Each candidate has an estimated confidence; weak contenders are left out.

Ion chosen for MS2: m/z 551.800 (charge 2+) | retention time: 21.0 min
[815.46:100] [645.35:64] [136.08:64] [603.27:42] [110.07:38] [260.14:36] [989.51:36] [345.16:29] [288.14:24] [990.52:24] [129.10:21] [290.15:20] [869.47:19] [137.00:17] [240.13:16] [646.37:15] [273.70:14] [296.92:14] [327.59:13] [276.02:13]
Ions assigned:
645.35,y7
815.46,y9 +GI
989.51,y10 +C[Propionamide]
288.14,b2 +IC[Propionamide]
345.16,b3 +G
129.10,y1-H2O
260.14,a2
Putative peptide: IC[Propionamide]GIGGGLDVK [low]

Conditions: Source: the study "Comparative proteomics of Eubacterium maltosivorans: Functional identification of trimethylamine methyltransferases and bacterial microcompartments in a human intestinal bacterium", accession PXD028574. The sample under study is from Eubacterium maltosivorans. The sample: material: cells; medium: basal medium with 2.5 g/L peptone and 2.5 g/L yeast extract; treatment: carnitine; dose: 20 mM; time: late exponential phase. Peptides were produced with trypsin as the protease. Instrument = Orbitrap Exploris 480; fragmentation = HCD.